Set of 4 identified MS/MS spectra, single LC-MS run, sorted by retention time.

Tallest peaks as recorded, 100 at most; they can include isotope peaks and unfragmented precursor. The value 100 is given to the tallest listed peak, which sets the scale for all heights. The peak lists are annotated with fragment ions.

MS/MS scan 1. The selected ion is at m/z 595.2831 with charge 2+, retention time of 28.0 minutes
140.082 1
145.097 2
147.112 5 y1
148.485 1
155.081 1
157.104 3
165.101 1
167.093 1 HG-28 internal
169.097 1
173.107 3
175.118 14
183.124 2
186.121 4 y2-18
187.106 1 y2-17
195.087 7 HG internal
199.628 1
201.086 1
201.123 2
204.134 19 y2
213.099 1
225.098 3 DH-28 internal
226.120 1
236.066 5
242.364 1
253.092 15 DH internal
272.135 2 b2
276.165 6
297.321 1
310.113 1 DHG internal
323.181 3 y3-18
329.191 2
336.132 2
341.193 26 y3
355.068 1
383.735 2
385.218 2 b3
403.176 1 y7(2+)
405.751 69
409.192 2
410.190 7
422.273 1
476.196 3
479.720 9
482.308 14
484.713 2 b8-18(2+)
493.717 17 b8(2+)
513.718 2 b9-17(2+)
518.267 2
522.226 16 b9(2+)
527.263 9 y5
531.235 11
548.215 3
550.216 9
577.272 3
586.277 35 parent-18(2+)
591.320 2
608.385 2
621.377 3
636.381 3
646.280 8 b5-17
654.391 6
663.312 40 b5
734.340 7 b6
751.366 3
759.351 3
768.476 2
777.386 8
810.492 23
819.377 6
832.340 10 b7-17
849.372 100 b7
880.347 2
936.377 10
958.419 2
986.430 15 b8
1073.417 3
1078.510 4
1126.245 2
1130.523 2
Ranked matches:
  RDLYDADHGK - very high

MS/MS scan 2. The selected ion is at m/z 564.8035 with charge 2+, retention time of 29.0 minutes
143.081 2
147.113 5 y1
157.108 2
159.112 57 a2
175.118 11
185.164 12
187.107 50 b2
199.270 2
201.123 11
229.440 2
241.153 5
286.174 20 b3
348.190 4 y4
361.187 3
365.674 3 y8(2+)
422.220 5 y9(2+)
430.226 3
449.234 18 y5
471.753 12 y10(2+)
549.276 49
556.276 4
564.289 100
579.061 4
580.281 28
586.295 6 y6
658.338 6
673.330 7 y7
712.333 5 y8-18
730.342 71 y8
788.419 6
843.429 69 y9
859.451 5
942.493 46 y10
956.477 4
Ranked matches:
  SVVLGSHTGSGK - very high

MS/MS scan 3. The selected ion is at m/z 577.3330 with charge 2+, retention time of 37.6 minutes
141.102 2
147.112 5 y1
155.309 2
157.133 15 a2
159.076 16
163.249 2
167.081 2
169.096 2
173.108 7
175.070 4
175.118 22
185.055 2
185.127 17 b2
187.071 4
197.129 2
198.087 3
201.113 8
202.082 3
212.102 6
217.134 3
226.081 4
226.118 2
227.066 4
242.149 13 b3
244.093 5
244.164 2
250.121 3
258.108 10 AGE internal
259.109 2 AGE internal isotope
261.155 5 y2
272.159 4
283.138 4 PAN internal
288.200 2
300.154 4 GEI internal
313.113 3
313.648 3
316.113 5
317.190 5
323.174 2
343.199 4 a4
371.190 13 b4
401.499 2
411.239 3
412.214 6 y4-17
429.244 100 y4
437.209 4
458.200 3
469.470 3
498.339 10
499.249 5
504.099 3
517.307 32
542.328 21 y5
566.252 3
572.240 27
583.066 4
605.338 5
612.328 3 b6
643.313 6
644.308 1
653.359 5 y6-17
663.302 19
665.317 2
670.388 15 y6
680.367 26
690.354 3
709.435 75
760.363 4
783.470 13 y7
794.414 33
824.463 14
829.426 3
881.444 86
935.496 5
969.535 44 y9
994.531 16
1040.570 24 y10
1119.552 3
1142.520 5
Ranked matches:
  IAGEIQIPANK - very high

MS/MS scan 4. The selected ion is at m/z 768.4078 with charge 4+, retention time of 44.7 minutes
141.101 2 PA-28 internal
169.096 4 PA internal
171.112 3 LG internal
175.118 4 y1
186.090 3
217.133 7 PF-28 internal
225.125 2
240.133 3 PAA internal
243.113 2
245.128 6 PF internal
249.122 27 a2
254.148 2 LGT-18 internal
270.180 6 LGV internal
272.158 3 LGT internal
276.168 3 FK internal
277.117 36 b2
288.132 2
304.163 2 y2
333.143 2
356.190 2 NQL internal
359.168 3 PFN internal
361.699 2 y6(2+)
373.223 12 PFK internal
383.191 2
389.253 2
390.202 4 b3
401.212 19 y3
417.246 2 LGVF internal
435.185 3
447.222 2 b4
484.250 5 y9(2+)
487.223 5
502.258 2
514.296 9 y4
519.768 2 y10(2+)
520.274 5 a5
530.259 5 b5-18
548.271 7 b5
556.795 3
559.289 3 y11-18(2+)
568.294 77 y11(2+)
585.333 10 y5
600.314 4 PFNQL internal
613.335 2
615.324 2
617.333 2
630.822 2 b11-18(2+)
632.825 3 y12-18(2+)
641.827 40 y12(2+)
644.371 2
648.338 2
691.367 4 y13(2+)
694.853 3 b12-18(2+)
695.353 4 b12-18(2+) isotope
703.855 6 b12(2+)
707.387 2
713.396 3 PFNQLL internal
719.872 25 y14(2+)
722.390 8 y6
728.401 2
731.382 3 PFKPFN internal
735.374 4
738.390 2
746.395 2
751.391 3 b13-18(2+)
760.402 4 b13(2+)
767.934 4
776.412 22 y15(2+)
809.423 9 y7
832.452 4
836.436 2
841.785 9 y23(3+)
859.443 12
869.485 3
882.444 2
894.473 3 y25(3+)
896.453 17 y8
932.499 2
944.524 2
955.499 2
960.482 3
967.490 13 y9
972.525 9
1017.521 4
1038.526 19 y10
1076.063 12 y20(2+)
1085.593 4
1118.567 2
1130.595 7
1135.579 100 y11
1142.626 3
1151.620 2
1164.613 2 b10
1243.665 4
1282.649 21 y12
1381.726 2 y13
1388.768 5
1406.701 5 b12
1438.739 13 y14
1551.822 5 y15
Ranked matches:
  FELGTPFKPFNQLLGVFPAASSHALPER - very high

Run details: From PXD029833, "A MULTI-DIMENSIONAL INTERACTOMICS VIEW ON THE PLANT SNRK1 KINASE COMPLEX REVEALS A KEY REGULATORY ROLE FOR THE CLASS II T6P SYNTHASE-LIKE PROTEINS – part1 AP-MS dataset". This sample is of Arabidopsis thaliana origin. The digesting enzyme was trypsin.